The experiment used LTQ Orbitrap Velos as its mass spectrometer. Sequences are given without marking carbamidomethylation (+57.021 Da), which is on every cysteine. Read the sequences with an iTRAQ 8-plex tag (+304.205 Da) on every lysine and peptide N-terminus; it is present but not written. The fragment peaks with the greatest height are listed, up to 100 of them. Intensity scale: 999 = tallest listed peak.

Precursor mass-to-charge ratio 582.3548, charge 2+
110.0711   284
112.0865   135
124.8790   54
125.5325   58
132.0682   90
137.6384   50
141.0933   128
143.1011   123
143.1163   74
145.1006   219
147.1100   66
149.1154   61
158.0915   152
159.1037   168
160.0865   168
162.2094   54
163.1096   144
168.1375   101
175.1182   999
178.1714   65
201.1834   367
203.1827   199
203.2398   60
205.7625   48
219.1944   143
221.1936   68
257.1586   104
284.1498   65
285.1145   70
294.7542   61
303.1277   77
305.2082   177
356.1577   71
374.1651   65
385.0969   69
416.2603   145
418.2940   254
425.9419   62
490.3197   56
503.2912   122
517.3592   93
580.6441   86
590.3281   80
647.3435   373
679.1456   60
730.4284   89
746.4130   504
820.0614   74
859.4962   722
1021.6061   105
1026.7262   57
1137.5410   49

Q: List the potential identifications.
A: IVGSSAAVR (0.99)

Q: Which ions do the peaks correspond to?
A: 175.1182 -> y1; 746.4130 -> y8; 647.3435 -> y7; 418.2940 -> b1; 305.2082 -> cleaved tag; 158.0915 -> y1-NH3; 416.2603 -> y4; 112.0865 -> immonium R-NH3; 503.2912 -> y5; 257.1586 -> y2-NH3; 517.3592 -> b2; 590.3281 -> y6; 303.1277 -> internal-GSSA

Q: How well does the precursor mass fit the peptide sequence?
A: The theoretical value, m/z 582.3561, yields a relative error of -2.3 ppm.

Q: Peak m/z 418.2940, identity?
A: The identity of the m/z 418.2940 peak is b1: the first residue (I), charge 1+.